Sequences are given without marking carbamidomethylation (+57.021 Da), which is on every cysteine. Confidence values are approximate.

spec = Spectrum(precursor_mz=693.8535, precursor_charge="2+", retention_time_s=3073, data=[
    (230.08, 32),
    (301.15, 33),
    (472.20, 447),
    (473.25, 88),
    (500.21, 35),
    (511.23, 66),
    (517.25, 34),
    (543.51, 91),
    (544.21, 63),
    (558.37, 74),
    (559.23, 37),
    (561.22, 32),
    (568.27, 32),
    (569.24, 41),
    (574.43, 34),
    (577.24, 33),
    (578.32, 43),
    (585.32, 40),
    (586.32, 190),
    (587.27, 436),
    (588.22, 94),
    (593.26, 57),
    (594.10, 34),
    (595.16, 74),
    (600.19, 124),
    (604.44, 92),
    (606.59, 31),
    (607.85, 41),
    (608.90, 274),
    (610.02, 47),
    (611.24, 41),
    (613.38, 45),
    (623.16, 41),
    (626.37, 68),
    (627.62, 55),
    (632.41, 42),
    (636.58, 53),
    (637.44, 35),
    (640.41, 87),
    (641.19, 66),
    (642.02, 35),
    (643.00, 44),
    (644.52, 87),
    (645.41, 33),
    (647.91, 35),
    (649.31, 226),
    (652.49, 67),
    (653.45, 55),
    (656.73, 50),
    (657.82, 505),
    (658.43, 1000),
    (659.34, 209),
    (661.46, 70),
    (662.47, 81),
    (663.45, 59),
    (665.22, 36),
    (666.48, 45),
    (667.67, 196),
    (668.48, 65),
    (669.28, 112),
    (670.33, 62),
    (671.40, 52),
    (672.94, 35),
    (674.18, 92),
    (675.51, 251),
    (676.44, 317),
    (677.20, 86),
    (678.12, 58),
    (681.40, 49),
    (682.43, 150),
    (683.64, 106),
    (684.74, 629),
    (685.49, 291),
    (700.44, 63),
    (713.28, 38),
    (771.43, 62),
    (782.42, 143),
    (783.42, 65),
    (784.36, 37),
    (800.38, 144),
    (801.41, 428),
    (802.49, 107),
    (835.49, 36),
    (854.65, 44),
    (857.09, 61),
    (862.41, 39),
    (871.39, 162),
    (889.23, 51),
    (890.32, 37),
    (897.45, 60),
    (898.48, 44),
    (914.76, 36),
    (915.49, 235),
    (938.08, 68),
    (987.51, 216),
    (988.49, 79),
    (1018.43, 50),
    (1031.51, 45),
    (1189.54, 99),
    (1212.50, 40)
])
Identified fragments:
472.20 y4
587.27 y5
700.44 y6
801.41 y7
987.51 y8
608.90 y10++
658.43 y11++
586.32 b5
800.38 b7
915.49 b8
1212.50 b11
682.43 y6-H2O
649.31 y11-H2O++
568.27 b5-H2O
669.28 b6-H2O
782.42 b7-H2O
897.45 b8-H2O
684.74 prec-H2O++
473.25 y4 13C
588.22 y5 13C
802.49 y7 13C
988.49 y8 13C
Possible identities:
#1 AVTQWTLDPAER (confidence 0.99)
Formula: C61H95N17O20
Theoretical neutral mass: 1385.6939 Da
Precursor mass error: -1.1 ppm
Observed mass: 1385.692 Da

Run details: The peptides result from digestion with trypsin. Peptide fragmentation: CID. Fragment tolerance: 0.5 m/z.